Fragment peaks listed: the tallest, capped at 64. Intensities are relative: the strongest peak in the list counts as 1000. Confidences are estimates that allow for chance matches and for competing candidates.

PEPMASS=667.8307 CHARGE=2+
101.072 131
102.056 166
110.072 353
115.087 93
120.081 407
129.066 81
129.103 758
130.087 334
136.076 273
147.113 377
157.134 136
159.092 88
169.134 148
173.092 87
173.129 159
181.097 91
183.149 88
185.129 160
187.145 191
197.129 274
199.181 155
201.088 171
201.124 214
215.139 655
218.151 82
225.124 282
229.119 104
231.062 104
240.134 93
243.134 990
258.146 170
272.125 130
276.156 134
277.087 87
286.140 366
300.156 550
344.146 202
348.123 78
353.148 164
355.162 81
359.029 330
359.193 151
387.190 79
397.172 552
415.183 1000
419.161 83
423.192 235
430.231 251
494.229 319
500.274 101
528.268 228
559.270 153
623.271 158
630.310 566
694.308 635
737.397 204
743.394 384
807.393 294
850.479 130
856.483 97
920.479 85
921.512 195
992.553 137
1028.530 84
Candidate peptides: {"[Formyl]-TIGDLIAEAM[Oxidation]EK": "90%"}
Modifications: formylation on the N-terminus and oxidation on M10 | Chemical formula: C56H95N13O22S | Calculated mass: 1333.6435 Da | Precursor error: +2.5 ppm | Share of listed intensity explained: 73% | Backbone bonds with an ion: 10 of 11 | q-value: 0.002 | Species: Nitrospira moscoviensis | Residues the ladder does not order: T1-I2
Labelled peaks: 415.183 b4+ | 243.134 b2+ | 129.103 y1-H2O+ | 215.139 a2+ | 694.308 y6+ | 630.310 y6-CH4SO+ | 397.172 b4-H2O+ | 300.156 b3+ | 743.394 y7-CH4SO+ | 147.113 y1+ | 286.140 internal IGD | 130.087 y1-NH3+ | 494.229 y4+ | 807.393 y7+ | 225.124 b2-H2O+ | 430.231 y4-CH4SO+ | 423.192 y3+ | 528.268 b5+ | 201.124 internal DL-CO | 201.088 internal AE | 258.146 y2-H2O+ | 102.056 a1+ | 185.129 internal IA | 623.271 y5+ | 559.270 y5-CH4SO+ | 359.193 y3-CH4SO+ | 157.134 internal IA-CO | 276.156 y2+ | 272.125 internal AEA | 229.119 internal DL | 500.274 a5+ | 856.483 y8-CH4SO+ | 173.092 internal AE-CO | 277.087 internal M[Oxidation]E | 920.479 y8+ | 1028.530 y10-CH4SO+ | 419.161 internal AEAM[Oxidation] | 387.190 a4+ | 348.123 internal EAM[Oxidation]

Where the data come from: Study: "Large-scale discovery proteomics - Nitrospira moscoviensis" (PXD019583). The origin of the sample is Nitrospira moscoviensis. Soluble proteins: bead/sonication lysis, TCA precipitation, urea, DTT/IAM, trypsin, high pH RP fractionation (8 fractions). Membranes: French press, ultracentrifugation, DDM solubilisation, LysC/trypsin/chymotrypsin digests, Oasis HLB. Nano-LC DDA on Q Exactive Plus, duplicate injections. Conditions of this sample: strain: M-1; genome: NZ_CP011801.1; material: cells; medium: NOB mineral salts medium with nitrite; setting: membrane bioreactor, steady state; extract: membrane protein fraction (DDM solubilised). The proteins were cleaved with trypsin.